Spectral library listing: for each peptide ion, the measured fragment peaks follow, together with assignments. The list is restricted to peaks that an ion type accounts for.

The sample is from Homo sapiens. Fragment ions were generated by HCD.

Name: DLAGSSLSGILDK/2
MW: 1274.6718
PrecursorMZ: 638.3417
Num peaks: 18
147.113 6 y1
201.123 100 a2
229.118 52 b2
258.145 4 internal LSG
262.139 9 y2
300.155 11 b3
357.176 5 b4
375.223 14 y3
488.309 3 y4
545.330 11 y5
632.361 25 y6
745.445 12 y7
832.479 21 y8
919.509 15 y9
958.516 5 y10-H2O
976.530 46 y10
1029.555 4 y11-H2O
1047.567 42 y11
Posterior probability: 99%

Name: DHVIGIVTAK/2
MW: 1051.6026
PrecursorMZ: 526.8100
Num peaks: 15
110.072 10 imm H
129.103 45 y1-H2O
130.086 10 y1-NH3
147.113 34 y1
201.124 13 y2-NH3
218.150 11 y2
225.098 7 a2
235.083 11 b2-H2O
253.093 100 b2
319.198 13 y3
352.162 32 b3
418.269 7 y4
588.371 28 y6
701.456 34 y7
800.527 12 y8
Posterior probability: 99%

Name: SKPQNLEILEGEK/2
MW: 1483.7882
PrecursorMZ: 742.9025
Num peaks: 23
129.102 100 y1-H2O
130.086 10 y1-NH3
147.113 20 y1
198.124 16 b2-H2O
216.134 13 b2
226.119 45 internal PQ
258.145 8 y2-H2O
333.176 24 y3
340.161 19 internal PQN
453.244 12 internal PQNL
462.218 12 y4
575.303 19 y5
582.286 15 internal PQNLE
626.824 15 y11-NH3^2
635.337 47 y11^2
688.387 14 y6
695.375 11 internal PQNLEI
817.431 20 y7
930.509 12 y8
1044.555 40 y9
1155.589 12 y10-NH3
1172.607 15 y10
1269.668 34 y11
Posterior probability: 99%

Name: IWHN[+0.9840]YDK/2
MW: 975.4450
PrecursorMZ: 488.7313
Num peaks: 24
110.072 28 imm H
129.103 34 y1-H2O
130.087 28 y1-NH3
136.076 11 imm Y
147.113 36 y1
159.092 29 imm W
253.093 18 internal HN[+0.9840]
262.140 24 y2
272.176 43 a2
300.171 17 b2
324.146 22 internal WH
339.149 36 y5^2
416.158 14 internal HN[+0.9840]Y
423.675 28 y6-NH3^2
425.204 43 y3
432.188 33 y6^2
437.232 16 b3
439.172 7 internal WHN[+0.9840]
523.206 6 y4-NH3
531.184 31 internal HN[+0.9840]YD
540.232 74 y4
659.279 31 y5-H2O
677.291 100 y5
863.369 32 y6
Posterior probability: 99%